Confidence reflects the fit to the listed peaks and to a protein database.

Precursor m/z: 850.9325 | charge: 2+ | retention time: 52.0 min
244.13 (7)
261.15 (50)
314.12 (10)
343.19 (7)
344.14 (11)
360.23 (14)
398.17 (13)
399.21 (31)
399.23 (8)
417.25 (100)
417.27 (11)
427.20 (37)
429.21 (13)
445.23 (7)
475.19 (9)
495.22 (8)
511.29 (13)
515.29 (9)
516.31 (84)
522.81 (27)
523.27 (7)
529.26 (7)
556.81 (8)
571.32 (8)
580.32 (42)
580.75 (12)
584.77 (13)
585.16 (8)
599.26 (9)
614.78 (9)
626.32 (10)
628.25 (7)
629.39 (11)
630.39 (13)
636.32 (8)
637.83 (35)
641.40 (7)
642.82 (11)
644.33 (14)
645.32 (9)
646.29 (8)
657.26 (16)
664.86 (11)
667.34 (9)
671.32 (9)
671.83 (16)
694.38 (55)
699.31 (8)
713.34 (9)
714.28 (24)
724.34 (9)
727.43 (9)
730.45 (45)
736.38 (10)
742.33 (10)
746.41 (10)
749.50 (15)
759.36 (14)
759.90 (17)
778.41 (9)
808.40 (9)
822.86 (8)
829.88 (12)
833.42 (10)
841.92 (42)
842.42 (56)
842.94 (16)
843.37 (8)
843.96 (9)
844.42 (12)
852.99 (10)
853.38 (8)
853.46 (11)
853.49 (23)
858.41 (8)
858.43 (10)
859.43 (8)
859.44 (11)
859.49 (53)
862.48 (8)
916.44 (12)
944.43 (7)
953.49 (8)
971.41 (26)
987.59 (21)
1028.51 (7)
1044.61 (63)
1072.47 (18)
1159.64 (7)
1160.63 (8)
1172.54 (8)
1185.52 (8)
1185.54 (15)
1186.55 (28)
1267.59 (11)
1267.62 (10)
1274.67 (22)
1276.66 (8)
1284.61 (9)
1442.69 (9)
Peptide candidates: {"(pyro)-QAMIDDGKETIVGVNK": 0.99}
Formula: C72H121N19O26S
Precursor mass error: +3.2 ppm
Intensity explained: 60%
Bond coverage: 13 of 15
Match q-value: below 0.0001
Neutral mass: 1699.850 Da
Annotation:
m/z 261.15: y2
m/z 360.23: y3
m/z 417.25: y4
m/z 516.31: y5
m/z 629.39: y6
m/z 730.45: y7
m/z 859.49: y8
m/z 987.59: y9
m/z 1044.61: y10
m/z 522.81: y10^2+
m/z 1159.64: y11
m/z 580.32: y11^2+
m/z 1274.67: y12
m/z 637.83: y12^2+
m/z 694.38: y13^2+
m/z 759.90: y14^2+
m/z 314.12: b3
m/z 427.20: b4
m/z 657.26: b6
m/z 714.28: b7
m/z 971.41: b9
m/z 1072.47: b10
m/z 1185.54: b11
m/z 1284.61: b12
m/z 642.82: b12^2+
m/z 671.32: b13^2+
m/z 244.13: y2-NH3
m/z 343.19: y3-NH3
m/z 571.32: y11-H2O^2+
m/z 584.77: b11-NH3^2+
m/z 1267.59: b12-NH3
m/z 399.21: a4
m/z 841.92: precursor-H2O^2+
m/z 842.42: precursor-NH3^2+
m/z 475.19: internal-MIDD

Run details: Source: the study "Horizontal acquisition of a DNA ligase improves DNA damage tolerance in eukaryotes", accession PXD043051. This one is from Adineta vaga. Conditions of this sample: material: whole animal soluble protein extract. Digestion was done with trypsin. For these measurements the instrument was timsTOF Pro.